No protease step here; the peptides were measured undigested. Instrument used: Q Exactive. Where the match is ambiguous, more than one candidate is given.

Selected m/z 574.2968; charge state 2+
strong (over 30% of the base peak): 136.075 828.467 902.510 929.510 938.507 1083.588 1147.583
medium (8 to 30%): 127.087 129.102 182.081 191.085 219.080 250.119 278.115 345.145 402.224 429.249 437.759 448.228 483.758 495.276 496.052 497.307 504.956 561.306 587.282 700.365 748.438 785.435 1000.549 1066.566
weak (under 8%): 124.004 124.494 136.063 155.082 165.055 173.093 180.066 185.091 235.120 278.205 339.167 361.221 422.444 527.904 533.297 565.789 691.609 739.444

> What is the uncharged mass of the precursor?
The expression (m/z − 1.00728) × 2 evaluates to 1146.579 Da.

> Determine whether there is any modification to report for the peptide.
Yes. Present: oxidation on M1.

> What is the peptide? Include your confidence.
M(ox)ATKIKNYY [99%]

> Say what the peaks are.
1147.583: precursor
902.510: b8-CH4SO
929.510: y7
828.467: y6
136.075: imm. Y
219.080: b2
191.085: a2
587.282: y4
483.758: b8^2+
402.224: b7^2+
182.081: y1
700.365: y5
345.145: y2
1000.549: y8
448.228: b4
785.435: b7-H2O
561.306: b5
497.307: b5-CH4SO
739.444: b7-CH4SO
565.789: precursor-NH3^2+
155.082: b2-CH4SO